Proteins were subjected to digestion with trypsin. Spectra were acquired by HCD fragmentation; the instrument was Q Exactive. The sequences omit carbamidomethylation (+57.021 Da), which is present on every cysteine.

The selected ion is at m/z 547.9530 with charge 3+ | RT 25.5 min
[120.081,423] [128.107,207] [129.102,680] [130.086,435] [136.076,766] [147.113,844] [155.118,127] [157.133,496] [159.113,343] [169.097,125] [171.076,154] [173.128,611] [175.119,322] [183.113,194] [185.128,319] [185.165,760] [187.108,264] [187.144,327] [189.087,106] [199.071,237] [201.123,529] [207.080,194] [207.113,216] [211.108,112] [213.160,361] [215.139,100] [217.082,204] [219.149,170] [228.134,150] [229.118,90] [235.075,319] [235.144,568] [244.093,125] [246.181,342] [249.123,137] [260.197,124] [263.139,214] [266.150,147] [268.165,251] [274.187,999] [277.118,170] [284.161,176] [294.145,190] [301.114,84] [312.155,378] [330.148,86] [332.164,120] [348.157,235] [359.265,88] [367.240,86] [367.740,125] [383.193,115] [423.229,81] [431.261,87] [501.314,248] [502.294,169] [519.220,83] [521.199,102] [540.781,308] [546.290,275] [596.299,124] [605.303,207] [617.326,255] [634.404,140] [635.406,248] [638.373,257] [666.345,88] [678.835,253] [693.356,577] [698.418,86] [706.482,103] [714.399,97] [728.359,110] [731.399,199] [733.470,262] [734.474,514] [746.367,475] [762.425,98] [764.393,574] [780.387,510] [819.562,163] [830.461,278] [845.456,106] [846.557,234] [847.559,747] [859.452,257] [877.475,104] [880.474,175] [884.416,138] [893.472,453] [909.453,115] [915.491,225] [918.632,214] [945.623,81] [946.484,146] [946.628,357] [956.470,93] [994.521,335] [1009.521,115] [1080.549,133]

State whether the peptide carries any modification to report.
No, none to report.

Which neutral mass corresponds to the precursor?
Mass (neutral) 1640.837 Da, computed as (m/z − 1.00728) × 3.

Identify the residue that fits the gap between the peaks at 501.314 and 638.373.
Between the peaks lies a gap of 137.059, matching histidine (H), for which the residue mass is 137.059.

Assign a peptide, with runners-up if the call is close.
VSVFEAENQHGGLVR
P(correct): 99%

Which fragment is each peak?
120.081 imm F
159.113 a2
169.097 b2-18
175.119 y1
187.108 b2
268.165 b3-18
274.187 y2
501.314 y5
540.781 y10^2+
596.299 y11-18^2+
605.303 y11^2+
638.373 y6
678.835 y12^2+
880.474 y8
1009.521 y9
1080.549 y10
Probably co-isolated: IPRPAVVLVK, 2+, precursor 546.37. Ions: y1 147.113, y2 246.181, y3 359.265, b6 634.404, b7 733.470, b8 846.557, b9 945.623